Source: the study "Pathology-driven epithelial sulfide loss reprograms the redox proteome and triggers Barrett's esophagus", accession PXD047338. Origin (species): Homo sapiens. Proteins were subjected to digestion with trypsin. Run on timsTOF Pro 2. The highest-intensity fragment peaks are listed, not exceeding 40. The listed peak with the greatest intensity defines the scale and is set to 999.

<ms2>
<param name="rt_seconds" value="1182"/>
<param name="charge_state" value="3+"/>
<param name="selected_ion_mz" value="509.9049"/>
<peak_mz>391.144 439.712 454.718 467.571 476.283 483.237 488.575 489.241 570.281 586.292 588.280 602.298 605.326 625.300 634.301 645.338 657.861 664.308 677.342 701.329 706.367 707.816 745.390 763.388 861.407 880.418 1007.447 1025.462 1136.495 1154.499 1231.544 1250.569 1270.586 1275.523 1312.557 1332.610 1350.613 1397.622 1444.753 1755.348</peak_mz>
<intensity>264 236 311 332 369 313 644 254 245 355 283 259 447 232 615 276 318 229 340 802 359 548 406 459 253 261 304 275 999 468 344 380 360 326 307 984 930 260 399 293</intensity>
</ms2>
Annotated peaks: y4 = 476.283, y5 +E = 605.326, y6 +T = 706.367, y7 +G = 763.388, y8^2 +D = 439.712, y9 +M(ox) = 1025.462, y10 +E = 1154.499, y11^2 +I = 634.301, y12^2 +M(ox) = 707.816, y7-H2O = 745.390, y8-NH3 = 861.407, y9-H2O = 1007.447, y10-H2O = 1136.495, y11-NH3 = 1250.569, y11-CH4SO^2 = 602.298, y11-H2O^2 = 625.300, y12-CH4SO = 1350.613, b5-CH4SO = 586.292, p-CH4SO^3 = 488.575
Likeliest peptide: LM(ox)IEM(ox)DGTENKSK, 99%
Molecular formula: C61H106N16O25S2
Calculated monoisotopic mass: 1526.6956 Da
Bond coverage: 9 of 12
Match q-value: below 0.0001
From protein: Alpha-enolase (ENO1, P06733)
Species: Homo sapiens